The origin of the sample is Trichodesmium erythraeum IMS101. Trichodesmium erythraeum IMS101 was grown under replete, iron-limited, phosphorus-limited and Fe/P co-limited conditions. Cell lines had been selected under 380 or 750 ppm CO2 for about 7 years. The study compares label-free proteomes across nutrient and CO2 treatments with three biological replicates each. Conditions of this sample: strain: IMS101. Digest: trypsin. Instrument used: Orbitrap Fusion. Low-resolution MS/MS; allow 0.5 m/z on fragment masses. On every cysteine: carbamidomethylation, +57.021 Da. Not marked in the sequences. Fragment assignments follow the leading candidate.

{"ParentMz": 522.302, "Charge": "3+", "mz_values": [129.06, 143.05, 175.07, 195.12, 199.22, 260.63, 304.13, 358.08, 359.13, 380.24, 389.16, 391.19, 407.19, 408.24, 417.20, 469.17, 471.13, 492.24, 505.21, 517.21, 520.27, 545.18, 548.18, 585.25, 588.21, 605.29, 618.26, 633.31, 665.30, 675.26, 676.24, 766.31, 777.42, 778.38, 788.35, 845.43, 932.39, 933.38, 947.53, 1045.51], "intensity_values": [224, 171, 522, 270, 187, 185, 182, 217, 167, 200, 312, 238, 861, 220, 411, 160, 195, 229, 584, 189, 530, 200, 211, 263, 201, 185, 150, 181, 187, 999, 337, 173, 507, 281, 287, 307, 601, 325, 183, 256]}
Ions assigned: {"175.07": "y1 +R", "304.13": "y2 +E", "391.19": "y3 +S", "505.21": "y4 +N", "618.26": "y5 +I", "675.26": "y6 +G", "788.35": "y7 +L", "845.43": "y8 +G", "932.39": "y9 +S", "1045.51": "y10 +L", "407.19": "b3 +RIH", "520.27": "b4 +L", "260.63": "b4 2+", "633.31": "b5 +L", "777.42": "b7 +SG", "947.53": "b9 +LG", "588.21": "b11 2+ +IN", "380.24": "b7-H2O 2+", "129.06": "a1", "389.16": "b7 2+ or b3-H2O", "408.24": "b3 iso1", "676.24": "y6 iso1", "778.38": "b7 iso1", "933.38": "y9 iso1"}
Peptide call: RIHLLSGLGINSER
Assignment confidence: 0.99
Alternatives: nothing close
PTMs: none; Formula: C67H117N23O20; Matched intensity: 72%; Protein: Twin-arginine translocation pathway signal (Tery_3845, Q10XY7); Protein's organism: Trichodesmium erythraeum; Order not shown by the fragments: R1-H3